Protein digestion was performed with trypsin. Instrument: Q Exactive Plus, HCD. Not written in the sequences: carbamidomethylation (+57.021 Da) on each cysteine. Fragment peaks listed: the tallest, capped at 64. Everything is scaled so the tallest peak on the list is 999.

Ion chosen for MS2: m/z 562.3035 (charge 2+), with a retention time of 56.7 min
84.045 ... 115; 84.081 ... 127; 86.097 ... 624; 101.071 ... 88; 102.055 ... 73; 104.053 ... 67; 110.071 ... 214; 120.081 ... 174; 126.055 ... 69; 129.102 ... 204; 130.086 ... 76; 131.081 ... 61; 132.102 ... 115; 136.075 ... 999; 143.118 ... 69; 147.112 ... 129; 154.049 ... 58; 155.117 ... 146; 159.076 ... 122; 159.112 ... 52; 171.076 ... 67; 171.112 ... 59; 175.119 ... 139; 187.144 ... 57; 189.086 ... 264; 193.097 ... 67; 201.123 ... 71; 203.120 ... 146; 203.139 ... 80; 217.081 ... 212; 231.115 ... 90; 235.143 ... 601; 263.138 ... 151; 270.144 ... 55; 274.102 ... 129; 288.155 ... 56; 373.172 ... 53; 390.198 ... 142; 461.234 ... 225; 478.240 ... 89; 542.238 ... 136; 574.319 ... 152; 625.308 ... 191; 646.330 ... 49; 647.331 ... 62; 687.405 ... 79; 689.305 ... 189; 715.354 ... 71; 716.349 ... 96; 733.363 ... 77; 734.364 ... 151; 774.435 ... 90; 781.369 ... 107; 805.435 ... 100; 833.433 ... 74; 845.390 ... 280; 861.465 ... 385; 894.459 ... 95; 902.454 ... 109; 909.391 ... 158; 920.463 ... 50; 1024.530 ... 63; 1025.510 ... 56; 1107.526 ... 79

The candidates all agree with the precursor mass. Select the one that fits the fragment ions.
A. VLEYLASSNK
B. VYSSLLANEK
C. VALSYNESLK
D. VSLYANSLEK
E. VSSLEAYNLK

B: VYSSLLANEK.

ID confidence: 99%
Peak labels:
- 147.112: y1
- 390.198: y3
- 461.234: y4
- 574.319: y5
- 687.405: y6
- 774.435: y7
- 861.465: y8
- 1024.530: y9
- 263.138: b2
- 129.102: y1-18
- 130.086: y1-17
- 373.172: y3-17
- 235.143: a2
- 201.123: int(SL)
- 270.144: int(SSL-18)
- 288.155: int(SSL)
- 84.045: imm E-18
- 84.081: imm K-17
- 86.097: imm L/I
- 102.055: imm E
- 136.075: imm Y
Looks chimeric with: SEGYFGM(+15.99)YR, charge 2, m/z 563.24; its peaks: y1 175.119, b2 217.081, b3 274.102, y4 542.238, y5 689.305, y7 909.391